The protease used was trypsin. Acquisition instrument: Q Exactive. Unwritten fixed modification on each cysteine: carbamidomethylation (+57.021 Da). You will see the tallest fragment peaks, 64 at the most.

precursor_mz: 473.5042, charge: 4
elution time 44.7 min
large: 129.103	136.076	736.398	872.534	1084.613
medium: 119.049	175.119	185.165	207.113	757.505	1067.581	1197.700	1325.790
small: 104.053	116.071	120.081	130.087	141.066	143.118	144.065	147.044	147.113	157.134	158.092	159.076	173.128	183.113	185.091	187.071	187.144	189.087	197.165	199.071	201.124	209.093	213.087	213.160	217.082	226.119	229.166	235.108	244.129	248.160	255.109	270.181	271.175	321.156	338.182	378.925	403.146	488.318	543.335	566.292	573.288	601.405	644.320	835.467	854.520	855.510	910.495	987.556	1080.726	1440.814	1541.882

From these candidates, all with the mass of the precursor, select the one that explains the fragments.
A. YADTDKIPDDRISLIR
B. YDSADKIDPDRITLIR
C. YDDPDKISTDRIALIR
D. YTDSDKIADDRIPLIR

A, namely YADTDKIPDDRISLIR. b and y ion matches: 12 for A, 1 for B, 1 for C and 1 for D.

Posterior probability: 0.99
Fragment matches: 136.076 = imm Y, 158.092 = y1-NH3, 159.076 = int. AD-CO, 173.128 = int. IS-CO, 175.119 = y1, 183.113 = int. IS-H2O, 185.091 = int. PD-CO, 187.071 = int. AD, 189.087 = int. DT-CO, 199.071 = int. DT-H2O, 201.124 = int. IS, 207.113 = a2, 213.087 = int. PD, 217.082 = int. DT, 235.108 = b2, 244.129 = int. DK, 271.175 = y2-NH3, 403.146 = int. ADTD, 488.318 = y4, 601.405 = y5, 757.505 = y6, 854.520 = y7-H2O, 855.510 = y7-NH3, 872.534 = y7, 987.556 = y8, 1067.581 = y9-NH3, 1084.613 = y9, 1197.700 = y10, 1325.790 = y11, 1440.814 = y12, 1541.882 = y13